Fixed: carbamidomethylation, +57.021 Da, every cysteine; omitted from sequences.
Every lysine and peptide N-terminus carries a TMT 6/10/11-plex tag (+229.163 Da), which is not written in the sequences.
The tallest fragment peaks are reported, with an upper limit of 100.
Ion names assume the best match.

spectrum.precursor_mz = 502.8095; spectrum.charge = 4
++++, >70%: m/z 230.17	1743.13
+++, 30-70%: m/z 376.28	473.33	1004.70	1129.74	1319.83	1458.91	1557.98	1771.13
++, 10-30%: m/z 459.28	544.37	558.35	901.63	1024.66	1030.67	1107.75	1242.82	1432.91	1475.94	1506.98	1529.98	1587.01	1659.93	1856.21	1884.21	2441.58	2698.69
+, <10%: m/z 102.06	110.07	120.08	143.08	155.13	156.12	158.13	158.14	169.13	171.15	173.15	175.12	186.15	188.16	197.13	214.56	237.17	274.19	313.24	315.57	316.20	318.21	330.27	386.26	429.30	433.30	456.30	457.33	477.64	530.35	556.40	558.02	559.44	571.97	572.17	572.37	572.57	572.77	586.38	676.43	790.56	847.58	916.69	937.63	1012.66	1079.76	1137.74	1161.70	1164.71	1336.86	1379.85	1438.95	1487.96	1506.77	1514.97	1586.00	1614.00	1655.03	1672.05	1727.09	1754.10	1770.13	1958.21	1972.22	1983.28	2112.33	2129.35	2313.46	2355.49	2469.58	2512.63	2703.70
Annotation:
120.08 → Imm-F
230.17 → tag ion
376.28 → y1
433.30 → y2
459.28 → b2
530.35 → a3
558.35 → b3
790.56 → y3
937.63 → y4
1024.66 → y5
1137.74 → y6
1379.85 → y9
Sequence: TQVAGGQLSFKGK
Confidence: probable
Modifications: only the fixed ones | Theoretical neutral mass: 2007.2085 Da | Precursor mass error: +0.2 ppm | Share of listed intensity explained: 18% | Backbone bonds with an ion: 9 of 12 | From protein: Ran GTPase-activating protein 1 (RANGAP1, P46060) | Position in protein: 16-28 | Species: Homo sapiens | Observed mass: 2007.209 Da | Order not shown by the fragments: T1-Q2, G5-Q7

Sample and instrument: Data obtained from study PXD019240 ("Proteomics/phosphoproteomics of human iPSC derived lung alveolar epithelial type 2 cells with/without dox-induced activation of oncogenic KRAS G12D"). organism=Homo sapiens. Sample details: strain: iPSC line with NKX2-1 GFP and SFTPC tdTomato reporters; material: iPSC-derived alveolar epithelial type 2 cells; genotype: doxycycline-inducible KRAS G12D in AAVS1; extract: whole proteome; tmt mix: doxycycline vs vehicle. The proteins had been digested by trypsin. Mass spectrometer used: Q Exactive HF-X. Where isotope peaks gave a fragment's charge, it was converted to its singly charged m/z.